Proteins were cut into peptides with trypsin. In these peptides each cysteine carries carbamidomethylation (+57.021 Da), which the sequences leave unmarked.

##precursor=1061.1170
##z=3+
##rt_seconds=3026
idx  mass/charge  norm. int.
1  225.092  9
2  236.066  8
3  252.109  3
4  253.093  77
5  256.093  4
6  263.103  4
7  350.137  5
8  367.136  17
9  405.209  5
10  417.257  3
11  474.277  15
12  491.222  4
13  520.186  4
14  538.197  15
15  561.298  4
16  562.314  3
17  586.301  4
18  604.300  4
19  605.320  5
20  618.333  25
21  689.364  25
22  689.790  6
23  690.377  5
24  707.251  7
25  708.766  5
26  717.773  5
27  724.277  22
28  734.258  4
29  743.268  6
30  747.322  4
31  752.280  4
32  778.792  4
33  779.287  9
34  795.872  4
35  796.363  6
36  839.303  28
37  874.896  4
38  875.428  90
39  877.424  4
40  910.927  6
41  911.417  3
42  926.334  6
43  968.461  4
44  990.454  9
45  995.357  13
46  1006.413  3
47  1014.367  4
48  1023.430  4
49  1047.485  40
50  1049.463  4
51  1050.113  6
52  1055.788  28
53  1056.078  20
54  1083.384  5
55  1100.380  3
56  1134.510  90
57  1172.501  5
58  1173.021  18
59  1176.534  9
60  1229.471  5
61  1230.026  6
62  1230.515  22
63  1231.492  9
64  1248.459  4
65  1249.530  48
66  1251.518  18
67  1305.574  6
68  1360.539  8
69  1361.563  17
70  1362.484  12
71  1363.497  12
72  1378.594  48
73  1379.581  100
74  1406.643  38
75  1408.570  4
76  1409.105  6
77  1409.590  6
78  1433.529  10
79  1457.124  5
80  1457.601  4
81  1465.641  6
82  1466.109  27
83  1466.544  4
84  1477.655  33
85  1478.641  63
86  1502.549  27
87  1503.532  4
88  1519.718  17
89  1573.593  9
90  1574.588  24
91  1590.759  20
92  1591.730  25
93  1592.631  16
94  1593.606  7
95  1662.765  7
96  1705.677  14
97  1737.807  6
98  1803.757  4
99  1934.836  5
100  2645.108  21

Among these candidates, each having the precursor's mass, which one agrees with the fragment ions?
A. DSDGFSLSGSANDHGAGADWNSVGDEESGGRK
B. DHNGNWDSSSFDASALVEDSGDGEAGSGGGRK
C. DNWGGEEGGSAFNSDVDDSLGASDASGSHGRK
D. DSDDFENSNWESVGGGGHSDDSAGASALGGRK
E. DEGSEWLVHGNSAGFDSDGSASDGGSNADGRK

It is B, DHNGNWDSSSFDASALVEDSGDGEAGSGGGRK. Matched b and y ions per candidate: 3 for A, 26 for B, 0 for C, 1 for D and 1 for E.

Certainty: very high
Peak labels: internal HN = 252.109 | b2+ = 253.093 | internal FD = 263.103 | b3+ = 367.136 | y4+ = 417.257 | y5+ = 474.277 | b5-H2O+ = 520.186 | b5+ = 538.197 | y7+ = 618.333 | y8+ = 689.364 | y15++ = 689.790 | b6-NH3+ = 707.251 | b13-NH3++ = 708.766 | b6+ = 724.277 | b14-NH3++ = 752.280 | y17++ = 795.872 | b7+ = 839.303 | y19++ = 874.896 | y10+ = 875.428 | b8+ = 926.334 | y11+ = 990.454 | b9-H2O+ = 995.357 | y12+ = 1047.485 | b10-NH3+ = 1083.384 | y13+ = 1134.510 | b11-H2O+ = 1229.471 | y14+ = 1249.530 | y15-NH3+ = 1361.563 | b12+ = 1362.484 | b12+ iso1 = 1363.497 | y15+ = 1378.594 | y28++ = 1379.581 | b13+ = 1433.529 | y16+ = 1477.655 | b14-H2O+ = 1502.549 | b14-NH3+ = 1503.532 | b15-H2O+ = 1573.593 | b15-NH3+ = 1574.588 | y17+ = 1590.759 | b17+ = 1803.757 | y21+ = 1934.836